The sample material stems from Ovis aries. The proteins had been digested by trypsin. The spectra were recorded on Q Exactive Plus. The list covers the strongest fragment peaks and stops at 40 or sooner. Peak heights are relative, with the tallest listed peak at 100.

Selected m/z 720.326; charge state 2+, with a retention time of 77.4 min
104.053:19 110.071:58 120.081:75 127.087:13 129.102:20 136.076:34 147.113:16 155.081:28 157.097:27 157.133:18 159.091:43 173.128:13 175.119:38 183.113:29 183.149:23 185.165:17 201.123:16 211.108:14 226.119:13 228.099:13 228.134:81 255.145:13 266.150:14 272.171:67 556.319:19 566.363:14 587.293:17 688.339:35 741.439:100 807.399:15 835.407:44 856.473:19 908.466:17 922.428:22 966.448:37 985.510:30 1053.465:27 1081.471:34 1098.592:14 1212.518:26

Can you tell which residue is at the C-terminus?
R, that is, arginine.

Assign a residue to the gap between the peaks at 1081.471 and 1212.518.
The gap is 131.047, which matches methionine (M), residue mass 131.040.

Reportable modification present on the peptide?
No reportable modification.

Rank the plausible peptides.
LNMDMFTWEPR (firm, 99%)

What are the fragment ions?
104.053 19 imm(M)
110.071 58 unassigned
120.081 75 imm(F)
127.087 13 unassigned
129.102 20 unassigned
136.076 34 unassigned
147.113 16 unassigned
155.081 28 unassigned
157.097 27 unassigned
157.133 18 unassigned
159.091 43 imm(W)
173.128 13 unassigned
175.119 38 y1+
183.113 29 unassigned
183.149 23 unassigned
185.165 17 unassigned
201.123 16 unassigned
211.108 14 b2-NH3+
226.119 13 unassigned
228.099 13 unassigned
228.134 81 b2+
255.145 13 y2-NH3+
266.150 14 unassigned
272.171 67 y2+
556.319 19 unassigned
566.363 14 unassigned
587.293 17 y4+
688.339 35 y5+
741.439 100 unassigned
807.399 15 unassigned
835.407 44 y6+
856.473 19 unassigned
908.466 17 unassigned
922.428 22 unassigned
966.448 37 y7+
985.510 30 unassigned
1053.465 27 unassigned
1081.471 34 y8+
1098.592 14 unassigned
1212.518 26 y9+

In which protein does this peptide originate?
EGF like repeats and discoidin domains 3 (EDIL3, A0AC11CAJ0), residues 344 to 354.

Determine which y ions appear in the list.
y1, y2, y4, y5, y6, y7, y8 and y9.

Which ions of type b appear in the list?
b2.